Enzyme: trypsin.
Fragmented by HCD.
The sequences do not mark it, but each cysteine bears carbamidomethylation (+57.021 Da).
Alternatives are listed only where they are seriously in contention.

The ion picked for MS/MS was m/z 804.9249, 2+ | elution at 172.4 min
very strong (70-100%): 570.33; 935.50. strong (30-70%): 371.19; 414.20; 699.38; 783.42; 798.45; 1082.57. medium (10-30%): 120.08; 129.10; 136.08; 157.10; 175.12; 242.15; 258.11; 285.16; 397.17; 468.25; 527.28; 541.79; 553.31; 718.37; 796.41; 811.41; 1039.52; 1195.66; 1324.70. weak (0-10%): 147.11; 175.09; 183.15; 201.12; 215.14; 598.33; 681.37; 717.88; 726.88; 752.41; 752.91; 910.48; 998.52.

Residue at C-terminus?
Arginine, i.e. R.

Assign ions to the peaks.
imm F 120.08; a1 129.10; b1 157.10; y1 175.12; LQ internal 242.15; QE internal 258.11; b2 285.16; QEL internal 371.19; b3-17 397.17; b3 414.20; y8(2+) 468.25; b4 527.28; y9(2+) 541.79; y5-17 553.31; y5 570.33; y10(2+) 598.33; y6-18 681.37; y6 699.38; b12(2+) 717.88; y12-17(2+) 718.37; y12(2+) 726.88; p-17(2+) 796.41; y7 798.45; b6 811.41; b7 910.48; y8 935.50; b8 1039.52; y9 1082.57; y10 1195.66; y11 1324.70

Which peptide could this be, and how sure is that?
  [Carbamyl]-IQELFHVEPGLQR: 0.99

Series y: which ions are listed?
y1, y5, y6, y7, y8, y9, y10, y11 and y12.

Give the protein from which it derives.
E3 ubiquitin-protein ligase UHRF1 (UHRF1, Q96T88), residues 32 to 44.

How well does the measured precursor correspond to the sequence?
Taking 804.9283 as the calculated m/z, the error equals -4.2 ppm.